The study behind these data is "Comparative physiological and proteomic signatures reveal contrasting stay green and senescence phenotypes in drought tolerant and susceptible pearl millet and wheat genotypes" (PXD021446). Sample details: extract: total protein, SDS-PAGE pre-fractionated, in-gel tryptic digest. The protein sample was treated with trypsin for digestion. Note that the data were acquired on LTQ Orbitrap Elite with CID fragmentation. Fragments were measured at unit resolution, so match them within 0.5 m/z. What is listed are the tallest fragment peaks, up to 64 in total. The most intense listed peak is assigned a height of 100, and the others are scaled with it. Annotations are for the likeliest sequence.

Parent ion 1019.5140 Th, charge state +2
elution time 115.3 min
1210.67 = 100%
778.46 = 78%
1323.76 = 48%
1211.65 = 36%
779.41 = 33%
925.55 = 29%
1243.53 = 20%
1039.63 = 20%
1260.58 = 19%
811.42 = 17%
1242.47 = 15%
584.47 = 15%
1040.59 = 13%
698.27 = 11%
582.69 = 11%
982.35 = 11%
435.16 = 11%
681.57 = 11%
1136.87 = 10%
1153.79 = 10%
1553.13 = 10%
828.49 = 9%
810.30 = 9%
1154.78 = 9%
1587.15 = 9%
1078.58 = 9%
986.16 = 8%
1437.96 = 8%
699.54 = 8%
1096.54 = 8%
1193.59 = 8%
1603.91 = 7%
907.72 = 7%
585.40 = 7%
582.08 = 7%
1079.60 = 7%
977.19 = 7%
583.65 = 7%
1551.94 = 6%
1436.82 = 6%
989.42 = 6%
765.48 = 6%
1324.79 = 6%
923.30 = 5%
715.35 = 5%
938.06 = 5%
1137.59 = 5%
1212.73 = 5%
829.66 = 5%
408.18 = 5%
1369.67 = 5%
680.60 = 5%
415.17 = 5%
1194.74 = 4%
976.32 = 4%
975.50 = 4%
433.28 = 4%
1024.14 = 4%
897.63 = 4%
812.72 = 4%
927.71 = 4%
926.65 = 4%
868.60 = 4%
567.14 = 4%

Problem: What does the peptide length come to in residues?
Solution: Number of residues: 17.

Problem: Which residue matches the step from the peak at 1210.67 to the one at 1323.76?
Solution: Observed difference: 113.09. Matching residue: leucine or isoleucine (L/I). Residue mass: 113.08.

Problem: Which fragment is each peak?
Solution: 435.16 = y3; 681.57 = y5; 698.27 = b6-NH3; 715.35 = b6; 778.46 = y6; 779.41 = y6 13C; 810.30 = b7-H2O; 811.42 = b7-NH3; 828.49 = b7; 829.66 = b7 13C; 925.55 = y7; 1039.63 = y8; 1040.59 = y8 13C; 1096.54 = b10-NH3; 1153.79 = y9; 1154.78 = y9 13C; 1193.59 = y10-NH3; 1194.74 = y10-NH3 13C; 1210.67 = y10; 1211.65 = y10 13C; 1243.53 = b11-NH3; 1260.58 = b11; 1323.76 = y11; 1324.79 = y11 13C; 1436.82 = y12; 1551.94 = y13; 1603.91 = b14

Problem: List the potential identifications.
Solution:
#1 EGNWDLLGNNFPVFFIR, 0.99

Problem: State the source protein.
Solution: Catalase (CAT3, A0A3B6QCE4, Triticum aestivum), residues 130 to 146 (not unique: other genes encoding it, 3).